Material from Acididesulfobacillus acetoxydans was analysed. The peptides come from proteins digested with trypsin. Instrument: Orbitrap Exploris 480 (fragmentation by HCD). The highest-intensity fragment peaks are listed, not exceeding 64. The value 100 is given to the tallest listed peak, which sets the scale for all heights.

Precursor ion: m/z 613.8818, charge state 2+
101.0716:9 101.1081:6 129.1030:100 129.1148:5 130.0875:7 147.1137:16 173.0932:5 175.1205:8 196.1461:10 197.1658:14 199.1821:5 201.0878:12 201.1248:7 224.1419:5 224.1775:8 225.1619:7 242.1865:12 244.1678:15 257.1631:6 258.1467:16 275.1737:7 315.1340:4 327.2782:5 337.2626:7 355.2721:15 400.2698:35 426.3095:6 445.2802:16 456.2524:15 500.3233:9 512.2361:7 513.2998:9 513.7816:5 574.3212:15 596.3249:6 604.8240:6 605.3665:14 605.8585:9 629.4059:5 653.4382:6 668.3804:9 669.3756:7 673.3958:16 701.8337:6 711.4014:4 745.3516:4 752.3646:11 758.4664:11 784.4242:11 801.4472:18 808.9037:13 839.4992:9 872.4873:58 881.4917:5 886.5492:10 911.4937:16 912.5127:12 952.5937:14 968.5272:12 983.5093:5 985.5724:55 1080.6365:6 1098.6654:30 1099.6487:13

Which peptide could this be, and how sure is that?
KLIAQVEGLQK
Reliability: confident

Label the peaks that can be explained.
mz,ion
129.10,y1-H2O+
872.49,y8+
985.57,y9+
1098.67,y10+
801.45,y7+
445.28,y4+
673.40,y6+
258.15,y2-NH3+
147.11,y1+
355.27,b3+
574.32,y5+
605.37,p-NH3++
952.59,b9+
242.19,b2+
968.53,y9-NH3+
784.42,y7-NH3+
101.07,immonium Q
839.50,b8+
224.18,b2-H2O+
275.17,y2+
130.09,y1-NH3+
337.26,b3-H2O+
225.16,b2-NH3+
101.11,a1+
653.44,b6+
257.16,y2-H2O+
426.31,b4+
1080.64,b10+
327.28,a3+

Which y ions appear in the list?
y1, y2, y4, y5, y6, y7, y8, y9 and y10.

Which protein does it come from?
TPR repeat region circular profile (DEACI_0401, A0A8S0WL19), residues 201 to 211.